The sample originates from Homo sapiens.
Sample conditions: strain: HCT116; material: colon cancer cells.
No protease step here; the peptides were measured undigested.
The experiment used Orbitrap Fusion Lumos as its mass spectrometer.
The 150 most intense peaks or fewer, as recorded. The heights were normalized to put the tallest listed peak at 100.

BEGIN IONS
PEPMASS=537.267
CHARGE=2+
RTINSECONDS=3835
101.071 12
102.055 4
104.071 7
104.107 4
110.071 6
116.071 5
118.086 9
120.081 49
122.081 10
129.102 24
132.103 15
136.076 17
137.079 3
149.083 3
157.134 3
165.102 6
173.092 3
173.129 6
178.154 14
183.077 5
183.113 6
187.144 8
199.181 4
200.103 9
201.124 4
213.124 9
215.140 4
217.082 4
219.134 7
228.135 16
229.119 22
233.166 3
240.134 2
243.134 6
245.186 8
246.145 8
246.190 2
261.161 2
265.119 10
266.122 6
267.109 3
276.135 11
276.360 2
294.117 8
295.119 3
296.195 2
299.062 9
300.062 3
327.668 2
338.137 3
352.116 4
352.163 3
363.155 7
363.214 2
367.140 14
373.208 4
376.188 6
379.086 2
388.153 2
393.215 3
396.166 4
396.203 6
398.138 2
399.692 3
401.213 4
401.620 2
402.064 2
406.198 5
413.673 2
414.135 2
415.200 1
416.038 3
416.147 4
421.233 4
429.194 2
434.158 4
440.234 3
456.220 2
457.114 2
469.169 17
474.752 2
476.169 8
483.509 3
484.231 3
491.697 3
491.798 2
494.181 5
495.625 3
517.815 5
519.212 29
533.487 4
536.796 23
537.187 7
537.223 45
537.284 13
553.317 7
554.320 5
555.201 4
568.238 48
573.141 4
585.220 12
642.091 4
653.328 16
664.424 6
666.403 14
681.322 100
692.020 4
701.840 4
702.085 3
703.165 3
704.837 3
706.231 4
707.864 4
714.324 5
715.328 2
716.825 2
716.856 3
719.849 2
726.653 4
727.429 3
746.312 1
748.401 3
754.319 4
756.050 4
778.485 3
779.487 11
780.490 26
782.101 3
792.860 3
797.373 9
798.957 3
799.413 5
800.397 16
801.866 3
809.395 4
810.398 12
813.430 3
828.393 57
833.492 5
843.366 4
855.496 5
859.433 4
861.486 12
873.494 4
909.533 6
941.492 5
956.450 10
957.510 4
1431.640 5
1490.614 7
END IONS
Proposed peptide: SEHDVLFQV
How sure: confident
Other contenders: none
Formula: C48H72N12O16 | Neutral mass: 1072.519 Da | Order not shown by the fragments: S1-E2, H3-D4
Peak annotations: 681.322 b6 | 828.393 b7 | 120.081 immonium F | 568.238 b5 | 229.119 y2-NH3 | 469.169 b4 | 228.135 y2-H2O | 800.397 a7 | 653.328 a6 | 101.071 immonium Q | 956.450 b8 | 118.086 y1 | 246.145 y2 | 376.188 y3-NH3 | 110.071 immonium H | 102.055 immonium E | 217.082 b2 | 352.163 int. HDV | 393.215 y3